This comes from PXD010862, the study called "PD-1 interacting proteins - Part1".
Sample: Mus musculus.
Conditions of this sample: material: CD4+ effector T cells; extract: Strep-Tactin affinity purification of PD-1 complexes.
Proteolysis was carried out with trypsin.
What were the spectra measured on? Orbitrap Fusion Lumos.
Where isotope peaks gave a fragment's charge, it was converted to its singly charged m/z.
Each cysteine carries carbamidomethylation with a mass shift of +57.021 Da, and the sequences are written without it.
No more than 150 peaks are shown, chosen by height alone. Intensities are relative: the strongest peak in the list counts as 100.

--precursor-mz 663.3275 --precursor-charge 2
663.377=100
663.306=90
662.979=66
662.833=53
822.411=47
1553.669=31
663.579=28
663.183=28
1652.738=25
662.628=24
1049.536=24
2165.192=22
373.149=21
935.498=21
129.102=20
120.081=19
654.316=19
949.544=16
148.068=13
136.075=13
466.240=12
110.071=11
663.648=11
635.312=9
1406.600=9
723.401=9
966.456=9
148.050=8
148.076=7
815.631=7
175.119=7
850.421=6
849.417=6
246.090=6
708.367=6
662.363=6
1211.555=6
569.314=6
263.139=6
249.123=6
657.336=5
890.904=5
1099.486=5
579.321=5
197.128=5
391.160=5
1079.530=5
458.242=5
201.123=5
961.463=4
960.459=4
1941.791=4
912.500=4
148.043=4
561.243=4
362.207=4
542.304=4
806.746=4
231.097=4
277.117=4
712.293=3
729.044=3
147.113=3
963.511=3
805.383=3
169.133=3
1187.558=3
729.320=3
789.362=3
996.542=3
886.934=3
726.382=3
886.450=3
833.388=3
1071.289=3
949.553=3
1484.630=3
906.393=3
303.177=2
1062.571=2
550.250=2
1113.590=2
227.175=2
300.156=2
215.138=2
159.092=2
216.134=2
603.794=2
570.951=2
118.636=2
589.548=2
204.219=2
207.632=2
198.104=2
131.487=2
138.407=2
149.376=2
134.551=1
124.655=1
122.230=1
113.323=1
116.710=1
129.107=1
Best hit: EFNLNELYQR - near certain, 99%
Chemical formula: C59H88N16O19
Calculated monoisotopic mass: 1324.6412 Da
Error: -0.5 ppm
Explained intensity: 21%
Bond coverage: 8 of 9
Order taken from the database: E1-F2
Ions assigned:
- imm(F), 120.081
- imm(Y), 136.075
- y1, 175.119
- a2, 249.123
- b2, 277.117
- y2, 303.177
- b3-H2O, 373.149
- b3, 391.160
- y3, 466.240
- y4, 579.321
- prec-H2O 2+, 654.316
- y5, 708.367
- b6-H2O, 729.320
- y6-NH3, 805.383
- y6, 822.411
- y7, 935.498
- y8, 1049.536